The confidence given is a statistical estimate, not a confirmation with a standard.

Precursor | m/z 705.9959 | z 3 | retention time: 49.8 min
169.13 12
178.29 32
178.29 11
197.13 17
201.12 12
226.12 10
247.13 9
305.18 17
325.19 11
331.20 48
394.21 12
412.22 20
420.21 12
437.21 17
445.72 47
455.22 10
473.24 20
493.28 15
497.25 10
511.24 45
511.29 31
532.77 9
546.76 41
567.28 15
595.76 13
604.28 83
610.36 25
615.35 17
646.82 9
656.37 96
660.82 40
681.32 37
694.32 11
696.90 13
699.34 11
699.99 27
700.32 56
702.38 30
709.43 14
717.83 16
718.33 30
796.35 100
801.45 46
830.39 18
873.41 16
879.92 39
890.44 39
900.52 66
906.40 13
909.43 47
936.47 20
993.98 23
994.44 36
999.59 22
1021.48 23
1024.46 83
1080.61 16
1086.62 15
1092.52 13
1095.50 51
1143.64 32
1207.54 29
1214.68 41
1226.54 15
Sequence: KYRPETDMADLDNFDSAK, probability 99%
Modified residues: none
Error: +3.8 ppm
Share of listed intensity explained: 53%
Bond coverage: 10 of 17
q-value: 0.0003
From protein: Lysine--tRNA ligase (lysS, Q8XD57)
Protein's organism: Escherichia coli
Observed mass: 2114.966 Da
Fragment matches:
169.13 12 none
178.29 32 none
178.29 11 none
197.13 17 none
201.12 12 y2-NH3
226.12 10 none
247.13 9 none
305.18 17 y3
325.19 11 none
331.20 48 none
394.21 12 none
412.22 20 none
420.21 12 y4
437.21 17 b7-NH3²⁺
445.72 47 b7²⁺
455.22 10 y8²⁺
473.24 20 none
493.28 15 none
497.25 10 none
511.24 45 b8²⁺
511.29 31 none
532.77 9 none
546.76 41 b9²⁺
567.28 15 y5
595.76 13 b10-NH3²⁺
604.28 83 b10²⁺
610.36 25 none
615.35 17 none
646.82 9 none
656.37 96 none
660.82 40 b11²⁺
681.32 37 y6
694.32 11 none
696.90 13 none
699.34 11 none
699.99 27 parent-H2O³⁺
700.32 56 parent-NH3³⁺
702.38 30 none
709.43 14 none
717.83 16 none
718.33 30 b12²⁺
796.35 100 y7
801.45 46 none
830.39 18 none
873.41 16 b7-NH3
879.92 39 none
890.44 39 b7
900.52 66 none
906.40 13 b15²⁺
909.43 47 y8
936.47 20 none
993.98 23 none
994.44 36 y17²⁺
999.59 22 none
1021.48 23 b8
1024.46 83 y9
1080.61 16 none
1086.62 15 none
1092.52 13 b9
1095.50 51 y10
1143.64 32 none
1207.54 29 b10
1214.68 41 none
1226.54 15 y11

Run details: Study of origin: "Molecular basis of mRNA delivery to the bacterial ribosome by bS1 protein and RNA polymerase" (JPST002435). The sample derives from Escherichia coli. Sample details: fraction: peptide SEC fraction 10. Digestion enzyme: trypsin. Instrument used: Orbitrap Fusion Lumos. Fragmentation used: HCD.